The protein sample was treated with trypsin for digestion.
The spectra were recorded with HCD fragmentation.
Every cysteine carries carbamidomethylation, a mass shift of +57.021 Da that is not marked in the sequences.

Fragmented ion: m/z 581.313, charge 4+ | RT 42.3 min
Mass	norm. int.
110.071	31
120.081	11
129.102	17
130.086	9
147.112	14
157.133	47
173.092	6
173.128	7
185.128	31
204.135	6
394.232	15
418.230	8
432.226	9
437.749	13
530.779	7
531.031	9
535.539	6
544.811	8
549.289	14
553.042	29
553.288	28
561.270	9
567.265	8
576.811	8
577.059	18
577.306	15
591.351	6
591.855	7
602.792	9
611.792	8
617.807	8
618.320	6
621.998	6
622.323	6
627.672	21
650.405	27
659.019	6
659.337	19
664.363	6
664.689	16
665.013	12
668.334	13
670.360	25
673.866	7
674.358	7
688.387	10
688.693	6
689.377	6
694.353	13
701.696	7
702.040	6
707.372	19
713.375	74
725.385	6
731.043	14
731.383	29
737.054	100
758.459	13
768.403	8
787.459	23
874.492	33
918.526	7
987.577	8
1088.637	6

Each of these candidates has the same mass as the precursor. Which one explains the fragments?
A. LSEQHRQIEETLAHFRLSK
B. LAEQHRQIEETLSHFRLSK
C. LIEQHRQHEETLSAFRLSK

The answer is B.

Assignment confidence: near certain, 99%
Matched peaks: 147.11 -> y1; 650.41 -> y5; 787.46 -> y6; 394.23 -> y6++; 874.49 -> y7; 437.75 -> y7++; 987.58 -> y8; 1088.64 -> y9; 544.81 -> y9++; 673.87 -> y11++; 627.67 -> y15+++; 670.36 -> y16+++; 713.38 -> y17+++; 737.05 -> y18+++; 553.04 -> y18++++; 185.13 -> b2; 432.23 -> b7++; 553.29 -> b9++; 617.81 -> b10++; 668.33 -> b11++; 768.40 -> b13++; 659.34 -> b16+++; 129.10 -> y1-H2O; 130.09 -> y1-NH3; 561.27 -> b5-H2O; 157.13 -> a2; 576.81 -> parent-H2O++++; 577.06 -> parent-NH3++++; 110.07 -> immonium H; 120.08 -> immonium F; 577.31 -> parent-NH3++++ isotope